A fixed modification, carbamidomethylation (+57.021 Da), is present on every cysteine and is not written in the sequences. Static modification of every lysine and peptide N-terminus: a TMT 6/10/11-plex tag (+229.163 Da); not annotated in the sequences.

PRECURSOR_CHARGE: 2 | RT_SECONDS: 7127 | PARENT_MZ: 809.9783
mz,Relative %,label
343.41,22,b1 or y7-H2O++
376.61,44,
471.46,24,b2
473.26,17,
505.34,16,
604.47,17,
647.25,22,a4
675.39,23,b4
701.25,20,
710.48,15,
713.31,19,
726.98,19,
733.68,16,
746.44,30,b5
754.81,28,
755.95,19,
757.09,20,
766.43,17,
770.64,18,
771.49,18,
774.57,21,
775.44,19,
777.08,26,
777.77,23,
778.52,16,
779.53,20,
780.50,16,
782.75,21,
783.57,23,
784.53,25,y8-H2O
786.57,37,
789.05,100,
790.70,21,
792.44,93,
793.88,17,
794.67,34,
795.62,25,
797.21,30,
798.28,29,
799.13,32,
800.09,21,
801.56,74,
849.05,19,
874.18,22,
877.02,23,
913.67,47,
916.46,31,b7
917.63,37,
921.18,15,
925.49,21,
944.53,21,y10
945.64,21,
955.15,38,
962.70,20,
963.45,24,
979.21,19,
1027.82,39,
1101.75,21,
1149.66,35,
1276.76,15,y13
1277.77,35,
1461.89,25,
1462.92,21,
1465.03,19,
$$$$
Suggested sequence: LQGFAAVLAIGSSR [90%]
Elemental formula: C70[13C]4H124N19[15N]O20
Bonds covered: 5 of 13
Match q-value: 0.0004
Protein match: E3 ubiquitin-protein ligase UBR4 (UBR4, Q5T4S7)
Taxon: Homo sapiens
Precursor neutral mass: 1617.942 Da
Stretches of unproven order: G3-F4, A6-V7, L8-R14

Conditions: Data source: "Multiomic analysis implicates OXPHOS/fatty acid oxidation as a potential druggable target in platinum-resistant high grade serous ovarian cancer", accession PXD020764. Species of origin: Homo sapiens. Sample details: material: cells; health: high grade serous ovarian cancer; extract: acetyl-lysine peptide enrichment (acetylome); multiplexed conditions: cell line pairs (platinum-sensitive and resistant), carboplatin 8 h, 24 h or vehicle, plus bridge channel. Proteins were proteolysed with trypsin. The instrument was Orbitrap Fusion, and the fragmentation method was CID. Fragment m/z values are accurate only to about 0.5.